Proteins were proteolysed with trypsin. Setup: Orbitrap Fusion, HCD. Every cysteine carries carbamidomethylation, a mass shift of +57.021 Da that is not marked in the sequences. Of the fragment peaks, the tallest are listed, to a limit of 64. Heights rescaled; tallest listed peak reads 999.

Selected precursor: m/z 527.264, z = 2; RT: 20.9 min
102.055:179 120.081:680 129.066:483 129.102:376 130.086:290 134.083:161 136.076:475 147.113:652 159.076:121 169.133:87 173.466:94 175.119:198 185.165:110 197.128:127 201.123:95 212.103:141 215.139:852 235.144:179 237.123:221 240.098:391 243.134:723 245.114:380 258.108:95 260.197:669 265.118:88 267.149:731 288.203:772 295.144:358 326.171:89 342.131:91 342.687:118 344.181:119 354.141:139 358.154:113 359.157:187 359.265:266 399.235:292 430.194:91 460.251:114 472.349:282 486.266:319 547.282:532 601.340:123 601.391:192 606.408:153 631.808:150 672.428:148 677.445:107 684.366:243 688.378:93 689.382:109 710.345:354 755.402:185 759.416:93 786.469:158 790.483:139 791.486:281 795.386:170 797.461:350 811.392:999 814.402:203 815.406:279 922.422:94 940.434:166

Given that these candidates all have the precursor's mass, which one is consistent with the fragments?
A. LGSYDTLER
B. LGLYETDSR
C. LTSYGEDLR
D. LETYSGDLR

Choose D, LETYSGDLR.

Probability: 0.99
Fragment matches: E immonium (102.055) | Y immonium (136.076) | y1 (175.119) | a2 (215.139) | b2 (243.134) | y2 (288.203) | b3-H2O (326.171) | b3 (344.181) | y4 (460.251) | y5 (547.282) | y6 (710.345) | y7 (811.392) | y8-H2O (922.422) | y8 (940.434)